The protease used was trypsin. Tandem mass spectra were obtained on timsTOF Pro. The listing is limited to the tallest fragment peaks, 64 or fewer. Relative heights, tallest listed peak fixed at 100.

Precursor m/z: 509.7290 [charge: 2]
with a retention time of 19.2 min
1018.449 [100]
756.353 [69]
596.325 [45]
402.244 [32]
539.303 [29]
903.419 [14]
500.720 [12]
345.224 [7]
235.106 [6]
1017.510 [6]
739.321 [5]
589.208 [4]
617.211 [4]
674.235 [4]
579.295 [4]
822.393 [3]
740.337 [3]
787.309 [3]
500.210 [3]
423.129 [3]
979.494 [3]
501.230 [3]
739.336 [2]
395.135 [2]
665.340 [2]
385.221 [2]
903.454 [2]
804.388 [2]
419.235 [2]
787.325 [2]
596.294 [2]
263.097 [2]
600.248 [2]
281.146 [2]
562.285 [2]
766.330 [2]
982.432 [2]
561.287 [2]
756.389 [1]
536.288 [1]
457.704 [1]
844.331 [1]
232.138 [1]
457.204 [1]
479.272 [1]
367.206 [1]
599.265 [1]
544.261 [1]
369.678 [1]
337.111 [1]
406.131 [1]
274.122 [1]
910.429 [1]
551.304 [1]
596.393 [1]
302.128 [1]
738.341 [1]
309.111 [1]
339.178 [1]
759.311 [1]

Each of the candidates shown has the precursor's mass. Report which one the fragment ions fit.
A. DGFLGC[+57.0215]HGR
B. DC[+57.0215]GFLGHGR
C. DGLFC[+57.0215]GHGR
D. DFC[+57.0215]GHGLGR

D, which is DFC[+57.0215]GHGLGR. b and y ions matched: 4 for A, 5 for B, 4 for C and 13 for D.

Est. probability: 0.99
What each peak is:
- 232.138: y2
- 235.106: a2
- 309.111: b5^2+
- 345.224: y3
- 385.221: y4-17
- 395.135: a3
- 402.244: y4
- 423.129: b3
- 500.720: precursor-18^2+
- 539.303: y5
- 579.295: y6-17
- 596.325: y6
- 617.211: b5
- 674.235: b6
- 739.336: y7-17
- 756.353: y7
- 787.325: b7
- 844.331: b8
- 903.419: y8
- 1018.449: precursor